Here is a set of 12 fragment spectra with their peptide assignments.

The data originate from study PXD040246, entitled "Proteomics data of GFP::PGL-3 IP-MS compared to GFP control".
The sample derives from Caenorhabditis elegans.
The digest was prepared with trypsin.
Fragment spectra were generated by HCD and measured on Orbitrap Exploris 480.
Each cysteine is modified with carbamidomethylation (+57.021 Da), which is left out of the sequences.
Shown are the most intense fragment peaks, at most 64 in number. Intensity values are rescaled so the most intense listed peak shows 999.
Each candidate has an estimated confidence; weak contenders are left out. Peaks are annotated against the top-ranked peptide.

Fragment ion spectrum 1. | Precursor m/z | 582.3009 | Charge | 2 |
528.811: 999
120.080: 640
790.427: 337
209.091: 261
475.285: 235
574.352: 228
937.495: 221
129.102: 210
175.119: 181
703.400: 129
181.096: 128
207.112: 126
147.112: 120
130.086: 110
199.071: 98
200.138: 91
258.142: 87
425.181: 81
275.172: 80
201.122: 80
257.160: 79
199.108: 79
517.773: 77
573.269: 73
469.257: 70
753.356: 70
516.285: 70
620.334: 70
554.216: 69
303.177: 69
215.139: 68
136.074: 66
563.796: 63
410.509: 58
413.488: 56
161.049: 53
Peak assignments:
147.112,y(1)
275.172,y(2)
475.285,y(4)
574.352,y(5)
703.400,y(6)
790.427,y(7)
937.495,y(8)
469.257,y(8)++
517.773,y(9)++
129.102,y(1)-H2O
130.086,y(1)-NH3
257.160,y(2)-H2O
258.142,y(2)-NH3
209.091,b(2)-H2O
199.108,a(2)
201.122,internal SL
120.080,immonium F
ID: EPFSEVSLQK, confident, 99%

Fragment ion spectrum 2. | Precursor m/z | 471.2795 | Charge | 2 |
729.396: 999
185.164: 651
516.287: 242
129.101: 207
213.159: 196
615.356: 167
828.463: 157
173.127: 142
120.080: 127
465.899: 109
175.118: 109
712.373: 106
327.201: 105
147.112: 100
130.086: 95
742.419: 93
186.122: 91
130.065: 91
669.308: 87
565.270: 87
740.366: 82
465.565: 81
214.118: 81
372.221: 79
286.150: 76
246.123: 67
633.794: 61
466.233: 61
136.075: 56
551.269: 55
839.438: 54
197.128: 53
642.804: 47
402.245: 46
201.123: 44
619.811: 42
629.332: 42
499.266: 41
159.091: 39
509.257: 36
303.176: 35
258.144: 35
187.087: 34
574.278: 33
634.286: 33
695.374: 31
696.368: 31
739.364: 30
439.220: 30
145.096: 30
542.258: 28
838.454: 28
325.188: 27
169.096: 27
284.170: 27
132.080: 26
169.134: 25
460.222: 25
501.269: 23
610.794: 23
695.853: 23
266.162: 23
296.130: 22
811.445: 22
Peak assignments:
175.118,y(1)
303.176,y(2)
402.245,y(3)
516.287,y(4)
615.356,y(5)
729.396,y(6)
828.463,y(7)
213.159,b(2)
327.201,b(3)
286.150,y(2)-NH3
499.266,y(4)-NH3
712.373,y(6)-NH3
811.445,y(7)-NH3
185.164,a(2)
186.122,internal VN-CO
214.118,internal VN
ID: LVNVNVQR, confident, 99%

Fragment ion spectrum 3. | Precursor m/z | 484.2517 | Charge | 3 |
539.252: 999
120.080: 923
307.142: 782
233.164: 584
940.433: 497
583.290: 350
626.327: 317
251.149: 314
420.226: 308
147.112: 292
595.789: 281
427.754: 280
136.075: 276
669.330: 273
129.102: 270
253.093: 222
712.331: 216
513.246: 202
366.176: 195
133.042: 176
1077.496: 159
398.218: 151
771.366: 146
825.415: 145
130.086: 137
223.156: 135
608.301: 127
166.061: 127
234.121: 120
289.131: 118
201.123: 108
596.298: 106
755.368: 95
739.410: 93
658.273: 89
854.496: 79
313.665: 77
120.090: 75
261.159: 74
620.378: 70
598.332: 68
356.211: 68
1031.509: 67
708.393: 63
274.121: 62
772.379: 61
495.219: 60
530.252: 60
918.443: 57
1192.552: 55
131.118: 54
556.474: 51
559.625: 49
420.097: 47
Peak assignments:
147.112,y(1)
307.142,y(2)
420.226,y(3)
583.290,y(4)
712.331,y(5)
825.415,y(6)
940.433,y(7)
1077.496,y(8)
539.252,y(8)++
595.789,y(9)++
669.330,y(10)++
261.159,b(2)
626.327,b(5)
313.665,b(5)++
739.410,b(6)
1031.509,b(8)
129.102,y(1)-H2O
130.086,y(1)-NH3
289.131,y(2)-H2O
530.252,y(8)-H2O++
233.164,a(2)
598.332,a(5)
223.156,internal LH-CO
251.149,internal LH
253.093,internal HD
274.121,internal LC
366.176,internal LHD
398.218,internal FLH
495.219,internal HDIE
513.246,internal FLHD
120.080,immonium F
133.042,immonium C(cam)
136.075,immonium Y
ID: LFLHDIEYLCK, confident, 99%

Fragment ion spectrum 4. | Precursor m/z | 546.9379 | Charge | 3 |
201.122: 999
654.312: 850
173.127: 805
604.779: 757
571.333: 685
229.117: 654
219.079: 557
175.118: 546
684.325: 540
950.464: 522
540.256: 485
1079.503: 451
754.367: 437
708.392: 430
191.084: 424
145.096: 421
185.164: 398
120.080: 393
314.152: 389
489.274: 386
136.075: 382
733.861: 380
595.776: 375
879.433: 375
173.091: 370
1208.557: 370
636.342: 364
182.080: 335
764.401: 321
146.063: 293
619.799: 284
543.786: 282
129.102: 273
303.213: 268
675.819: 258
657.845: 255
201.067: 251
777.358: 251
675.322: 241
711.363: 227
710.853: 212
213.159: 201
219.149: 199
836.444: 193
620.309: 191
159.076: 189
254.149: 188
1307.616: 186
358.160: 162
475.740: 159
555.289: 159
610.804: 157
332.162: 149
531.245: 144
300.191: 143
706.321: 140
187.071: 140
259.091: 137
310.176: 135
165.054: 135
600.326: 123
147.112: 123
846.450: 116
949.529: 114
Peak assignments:
175.118,y(1)
571.333,y(4)
708.392,y(5)
836.444,y(6)
949.529,y(7)
555.289,y(8)++
619.799,y(9)++
684.325,y(10)++
733.861,y(11)++
173.091,b(2)
610.804,y(9)-H2O++
675.322,y(10)-H2O++
675.819,y(10)-NH3++
254.149,b(3)-H2O
145.096,a(2)
358.160,internal VEE
ID: ATVEECLQHPWIR, confident, 99%

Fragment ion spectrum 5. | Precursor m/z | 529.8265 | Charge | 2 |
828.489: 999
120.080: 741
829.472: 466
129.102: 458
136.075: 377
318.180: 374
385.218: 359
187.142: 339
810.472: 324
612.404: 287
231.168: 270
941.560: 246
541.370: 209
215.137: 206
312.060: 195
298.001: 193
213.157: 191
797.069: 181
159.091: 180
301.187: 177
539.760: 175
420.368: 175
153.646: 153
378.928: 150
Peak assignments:
231.168,y(2)
541.370,b(5)
612.404,b(6)
828.489,b(8)
941.560,b(9)
213.157,y(2)-H2O
810.472,b(8)-H2O
ID: KLVTVASEIV, fairly confident, 90%

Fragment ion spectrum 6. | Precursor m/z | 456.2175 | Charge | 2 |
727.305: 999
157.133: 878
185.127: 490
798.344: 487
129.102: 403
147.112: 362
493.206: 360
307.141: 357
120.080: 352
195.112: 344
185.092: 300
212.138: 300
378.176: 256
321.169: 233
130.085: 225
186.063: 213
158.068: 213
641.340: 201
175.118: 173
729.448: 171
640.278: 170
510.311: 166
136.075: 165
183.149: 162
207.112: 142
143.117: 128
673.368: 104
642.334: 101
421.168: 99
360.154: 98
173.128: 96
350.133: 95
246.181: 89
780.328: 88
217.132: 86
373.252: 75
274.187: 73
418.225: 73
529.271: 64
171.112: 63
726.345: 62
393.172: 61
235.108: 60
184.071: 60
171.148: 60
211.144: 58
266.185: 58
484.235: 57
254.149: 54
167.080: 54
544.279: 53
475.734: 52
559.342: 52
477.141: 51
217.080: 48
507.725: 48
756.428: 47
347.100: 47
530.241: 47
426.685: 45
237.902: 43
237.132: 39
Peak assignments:
147.112,y(1)
307.141,y(2)
378.176,y(3)
493.206,y(4)
640.278,y(5)
727.305,y(6)
798.344,y(7)
185.127,b(2)
129.102,y(1)-H2O
130.085,y(1)-NH3
780.328,y(7)-H2O
254.149,b(3)-H2O
157.133,a(2)
207.112,internal SF-CO
235.108,internal SF
347.100,internal DAC
350.133,internal SFD
421.168,internal ASFD
120.080,immonium F
ID: LASFDACK, confident, 99%

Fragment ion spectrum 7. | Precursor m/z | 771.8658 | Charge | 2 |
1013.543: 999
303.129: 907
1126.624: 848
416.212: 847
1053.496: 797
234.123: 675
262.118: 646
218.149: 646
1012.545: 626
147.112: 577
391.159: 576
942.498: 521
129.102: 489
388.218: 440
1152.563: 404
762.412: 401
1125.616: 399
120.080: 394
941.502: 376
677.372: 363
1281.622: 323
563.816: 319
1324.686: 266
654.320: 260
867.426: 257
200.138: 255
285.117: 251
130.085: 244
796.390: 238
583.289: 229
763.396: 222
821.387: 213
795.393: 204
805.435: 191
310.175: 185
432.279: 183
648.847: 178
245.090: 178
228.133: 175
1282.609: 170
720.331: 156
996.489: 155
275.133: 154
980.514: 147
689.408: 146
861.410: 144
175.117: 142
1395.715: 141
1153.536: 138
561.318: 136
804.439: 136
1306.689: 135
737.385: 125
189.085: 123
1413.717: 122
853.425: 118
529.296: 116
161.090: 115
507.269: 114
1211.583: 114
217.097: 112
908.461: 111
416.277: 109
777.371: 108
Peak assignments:
147.112,y(1)
310.175,y(2)
583.289,y(4)
654.320,y(5)
867.426,y(7)
996.489,y(8)
1053.496,y(9)
1152.563,y(10)
1281.622,y(11)
262.118,b(2)
391.159,b(3)
129.102,y(1)-H2O
130.085,y(1)-NH3
245.090,b(2)-NH3
234.123,a(2)
120.080,immonium F
ID: NFEVGENVACIYK, confident, 99%

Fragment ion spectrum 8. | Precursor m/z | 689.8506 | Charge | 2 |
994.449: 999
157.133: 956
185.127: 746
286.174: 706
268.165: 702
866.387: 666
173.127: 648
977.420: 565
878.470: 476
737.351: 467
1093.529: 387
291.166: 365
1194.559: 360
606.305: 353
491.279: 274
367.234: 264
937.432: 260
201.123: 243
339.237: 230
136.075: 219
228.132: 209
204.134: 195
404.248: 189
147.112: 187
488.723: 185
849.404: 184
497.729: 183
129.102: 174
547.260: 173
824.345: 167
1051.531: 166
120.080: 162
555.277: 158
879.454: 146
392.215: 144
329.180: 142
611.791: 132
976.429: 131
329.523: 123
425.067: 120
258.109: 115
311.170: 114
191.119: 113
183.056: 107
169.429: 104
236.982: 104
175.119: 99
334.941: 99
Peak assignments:
147.112,y(1)
204.134,y(2)
291.166,y(3)
404.248,y(4)
491.279,y(5)
606.305,y(6)
737.351,y(7)
866.387,y(8)
994.449,y(9)
497.729,y(9)++
1093.529,y(10)
547.260,y(10)++
1194.559,y(11)
185.127,b(2)
286.174,b(3)
129.102,y(1)-H2O
976.429,y(9)-H2O
977.420,y(9)-NH3
488.723,y(9)-H2O++
268.165,b(3)-H2O
367.234,b(4)-H2O
157.133,a(2)
173.127,internal TV-CO
201.123,internal TV
228.132,internal VQ
258.109,internal QE
311.170,internal TVQ-H2O
329.180,internal TVQ
ID: ALTVQEMDSLSGK, confident, 99%

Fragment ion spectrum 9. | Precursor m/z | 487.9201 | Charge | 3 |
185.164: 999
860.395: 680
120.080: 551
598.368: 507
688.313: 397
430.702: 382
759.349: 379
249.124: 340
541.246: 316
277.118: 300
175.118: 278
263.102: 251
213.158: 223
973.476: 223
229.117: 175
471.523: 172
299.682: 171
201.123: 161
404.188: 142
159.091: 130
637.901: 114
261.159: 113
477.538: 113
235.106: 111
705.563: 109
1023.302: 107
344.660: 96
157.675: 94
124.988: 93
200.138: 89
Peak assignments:
175.118,y(1)
404.188,y(3)
541.246,y(4)
688.313,y(5)
344.660,y(5)++
759.349,y(6)
860.395,y(7)
430.702,y(7)++
973.476,y(8)
213.158,b(2)
185.164,a(2)
201.123,internal VE-CO
229.117,internal VE
249.124,internal EF-CO
261.159,internal FL
277.118,internal EF
120.080,immonium F
ID: LVEFLTAFHNDR, confident, 99%

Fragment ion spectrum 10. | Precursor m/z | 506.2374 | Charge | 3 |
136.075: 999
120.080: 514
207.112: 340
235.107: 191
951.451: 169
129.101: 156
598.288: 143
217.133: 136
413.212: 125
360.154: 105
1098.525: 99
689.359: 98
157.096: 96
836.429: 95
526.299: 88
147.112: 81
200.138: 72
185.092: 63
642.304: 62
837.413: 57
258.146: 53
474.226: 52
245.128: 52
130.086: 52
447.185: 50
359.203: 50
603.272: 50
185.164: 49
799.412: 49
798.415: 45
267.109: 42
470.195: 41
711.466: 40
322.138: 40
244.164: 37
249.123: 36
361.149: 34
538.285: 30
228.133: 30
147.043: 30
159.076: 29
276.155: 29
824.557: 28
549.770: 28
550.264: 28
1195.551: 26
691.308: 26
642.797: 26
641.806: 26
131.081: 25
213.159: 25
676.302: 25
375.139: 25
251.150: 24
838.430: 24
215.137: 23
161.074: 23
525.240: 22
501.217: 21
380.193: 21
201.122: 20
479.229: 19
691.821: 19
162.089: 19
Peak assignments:
147.112,y(1)
276.155,y(2)
413.212,y(3)
207.112,y(3)++
526.299,y(4)
689.359,y(5)
836.429,y(6)
951.451,y(7)
1098.525,y(8)
549.770,y(8)++
598.288,y(9)++
641.806,y(10)++
235.107,b(2)
322.138,b(3)
129.101,y(1)-H2O
130.086,y(1)-NH3
258.146,y(2)-H2O
131.081,internal AS-CO
157.096,internal SP-CO
159.076,internal AS
185.092,internal SP
217.133,internal PF-CO
245.128,internal PF
251.150,internal LH
267.109,internal HE
360.154,internal PFD
380.193,internal LHE
447.185,internal SPFD
120.080,immonium F
136.075,immonium Y
ID: YASPFDFYLHEK, fairly confident, 90%

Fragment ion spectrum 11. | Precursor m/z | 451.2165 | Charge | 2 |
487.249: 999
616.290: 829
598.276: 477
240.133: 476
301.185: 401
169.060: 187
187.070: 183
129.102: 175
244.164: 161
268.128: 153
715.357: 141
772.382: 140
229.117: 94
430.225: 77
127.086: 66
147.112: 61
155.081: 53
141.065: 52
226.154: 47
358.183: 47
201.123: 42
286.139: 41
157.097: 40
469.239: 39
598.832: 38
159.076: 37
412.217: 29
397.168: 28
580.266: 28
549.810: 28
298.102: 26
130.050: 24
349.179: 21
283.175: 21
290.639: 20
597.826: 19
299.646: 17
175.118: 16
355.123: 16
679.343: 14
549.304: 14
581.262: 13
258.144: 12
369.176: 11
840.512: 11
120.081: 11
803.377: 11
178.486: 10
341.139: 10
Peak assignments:
147.112,y(1)
244.164,y(2)
301.185,y(3)
430.225,y(4)
487.249,y(5)
616.290,y(6)
715.357,y(7)
358.183,y(7)++
772.382,y(8)
187.070,b(2)
286.139,b(3)
129.102,y(1)-H2O
226.154,y(2)-H2O
283.175,y(3)-H2O
412.217,y(4)-H2O
469.239,y(5)-H2O
598.276,y(6)-H2O
299.646,y(6)-H2O++
349.179,y(7)-H2O++
169.060,b(2)-H2O
268.128,b(3)-H2O
397.168,b(4)-H2O
159.076,a(2)
258.144,a(3)
127.086,internal GP-CO
155.081,internal GP
157.097,internal GV
201.123,internal VE-CO
229.117,internal VE
ID: EGVEGEGPK, confident, 99%

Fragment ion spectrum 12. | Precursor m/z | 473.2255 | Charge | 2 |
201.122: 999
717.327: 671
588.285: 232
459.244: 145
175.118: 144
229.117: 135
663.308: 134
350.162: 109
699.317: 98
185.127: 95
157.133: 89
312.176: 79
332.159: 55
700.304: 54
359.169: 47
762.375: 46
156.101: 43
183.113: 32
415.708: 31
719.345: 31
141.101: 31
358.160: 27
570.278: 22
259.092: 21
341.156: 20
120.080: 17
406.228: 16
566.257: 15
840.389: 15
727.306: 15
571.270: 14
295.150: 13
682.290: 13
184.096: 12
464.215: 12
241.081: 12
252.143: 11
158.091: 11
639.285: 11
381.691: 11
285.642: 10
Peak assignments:
175.118,y(1)
312.176,y(2)
459.244,y(3)
588.285,y(4)
717.327,y(5)
359.169,y(5)++
415.708,y(6)++
229.117,b(2)
358.160,b(3)
158.091,y(1)-NH3
295.150,y(2)-NH3
570.278,y(4)-H2O
285.642,y(4)-H2O++
699.317,y(5)-H2O
700.304,y(5)-NH3
350.162,y(5)-H2O++
201.122,a(2)
464.215,prec-H2O++
241.081,internal EE-H2O
259.092,internal EE
120.080,immonium F
ID: DIEEFHR, confident, 99%